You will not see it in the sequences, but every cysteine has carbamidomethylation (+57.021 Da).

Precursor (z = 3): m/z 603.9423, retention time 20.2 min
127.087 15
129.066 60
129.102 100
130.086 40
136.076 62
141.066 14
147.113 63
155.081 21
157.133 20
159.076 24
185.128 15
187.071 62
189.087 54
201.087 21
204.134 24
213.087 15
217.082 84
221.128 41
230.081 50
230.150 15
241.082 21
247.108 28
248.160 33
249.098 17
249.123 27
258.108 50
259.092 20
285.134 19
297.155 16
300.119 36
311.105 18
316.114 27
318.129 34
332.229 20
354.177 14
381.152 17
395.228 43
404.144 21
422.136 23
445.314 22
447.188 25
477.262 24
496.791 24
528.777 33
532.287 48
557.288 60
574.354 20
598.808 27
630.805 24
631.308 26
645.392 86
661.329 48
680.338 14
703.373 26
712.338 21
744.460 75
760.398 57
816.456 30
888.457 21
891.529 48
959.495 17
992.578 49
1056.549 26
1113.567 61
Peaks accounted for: 147.113 is y1+, 248.160 is y2+, 395.228 is y3+, 532.287 is y4+, 661.329 is y5+, 760.398 is y6+, 888.457 is y7+, 959.495 is y8+, 1056.549 is y9+, 528.777 is y9++, 1113.567 is y10+, 557.288 is y10++, 630.805 is y11++, 712.338 is y12++, 129.066 is b2+, 258.108 is b3+, 129.102 is y1-H2O+, 130.086 is y1-NH3+, 230.150 is y2-H2O+, 598.808 is y11-CH4SO++, 680.338 is y12-CH4SO++, 297.155 is int(PAQ), 316.114 is int(GEE), 354.177 is int(GPAQ), 136.076 is Imm-Y, 631.308 is y11++ M+1
Candidates:
- AGEEYM(+15.99)GPAQVEHFTK (high, 99%)
Mods: oxidation on M6
Chemical formula: C79H116N20O27S
Calculated monoisotopic mass: 1808.8039 Da
Matched intensity: 46%
Cleavages seen: 14 of 15
Taxon: Aliivibrio salmonicida
Observed mass: 1808.805 Da
Further peaks fit a co-eluting peptide: SETFVAELKGK, charge 2, m/z 604.83; its peaks: 204.134 is y2+, 217.082 is b2+, 318.129 is b3+, 332.229 is y3+, 445.314 is y4+, 574.354 is y5+, 645.392 is y6+, 744.460 is y7+, 891.529 is y8+, 992.578 is y9+

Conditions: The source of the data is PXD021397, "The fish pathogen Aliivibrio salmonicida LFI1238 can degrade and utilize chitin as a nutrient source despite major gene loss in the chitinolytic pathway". The specimen is from Aliivibrio salmonicida LFI1238. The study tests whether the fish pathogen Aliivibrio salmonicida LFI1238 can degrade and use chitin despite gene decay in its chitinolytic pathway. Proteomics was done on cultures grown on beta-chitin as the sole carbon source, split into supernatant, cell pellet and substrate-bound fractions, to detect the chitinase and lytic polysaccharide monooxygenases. Sample details: strain: LFI1238; medium: minimal medium with 1% beta-chitin as sole carbon source; time: mid-exponential phase. Digestion: trypsin. These are HCD spectra acquired on Q Exactive.